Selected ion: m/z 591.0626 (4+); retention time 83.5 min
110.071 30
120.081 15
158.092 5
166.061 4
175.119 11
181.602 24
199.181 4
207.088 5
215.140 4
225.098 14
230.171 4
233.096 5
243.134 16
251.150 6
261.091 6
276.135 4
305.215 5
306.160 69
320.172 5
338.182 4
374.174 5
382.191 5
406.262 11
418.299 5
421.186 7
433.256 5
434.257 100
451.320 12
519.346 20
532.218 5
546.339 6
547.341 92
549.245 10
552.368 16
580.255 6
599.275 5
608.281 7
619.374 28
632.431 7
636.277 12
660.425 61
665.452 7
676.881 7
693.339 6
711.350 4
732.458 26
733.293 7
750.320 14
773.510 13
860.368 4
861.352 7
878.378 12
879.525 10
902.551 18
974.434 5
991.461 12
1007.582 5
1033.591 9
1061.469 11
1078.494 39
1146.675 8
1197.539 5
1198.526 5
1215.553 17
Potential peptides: {"(tmtpro)-EILLEMIHSIQNSQDMR": 0.99}
Modified residues: a TMTpro tag on the N-terminus
Theoretical neutral mass: 2360.2153 Da
Error: +2.5 ppm
Intensity explained: 79%
Cleavages seen: 16 of 16
Precursor neutral mass: 2360.221 Da
Labelled peaks: b1 (434.257); b2 (547.341); y2 (306.160); b3 (660.425); y9 (1078.494); Imm-H (110.071); a2 (519.346); b5 (902.551); y10 (1215.553); internal LE (243.134); y6 (750.320); internal HS (225.098); b4 (773.510); y8 (991.461); y7 (878.378); y5 (636.277); y1 (175.119); a1 (406.262); y9-NH3 (1061.469); y4 (549.245); b6 (1033.591); b7 (1146.675); y6-NH3 (733.293); y7-NH3 (861.352); y10++ (608.281); y3 (421.186); b9-H2O++ (676.881); a3 (632.431); internal IH (251.150); internal EM (261.091); y10-H2O++ (599.275); y4-NH3 (532.218); y10-H2O (1197.539); internal IHS-H2O (320.172); internal LEM (374.174); y8-NH3 (974.434); internal EM-CO (233.096); y1-NH3 (158.092); cleaved tag (305.215); internal MIH (382.191); internal HS-H2O (207.088); y10-NH3 (1198.526); internal IHS (338.182); y7-H2O (860.368); internal LE-CO (215.140)

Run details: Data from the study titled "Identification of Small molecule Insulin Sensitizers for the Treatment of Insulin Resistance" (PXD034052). The sample comes from Mus musculus. Sample conditions: multiplex: pooled TMTpro-16plex channels of mixed experimental conditions. Enzyme used for proteolysis: trypsin. Measured on Orbitrap Eclipse (HCD).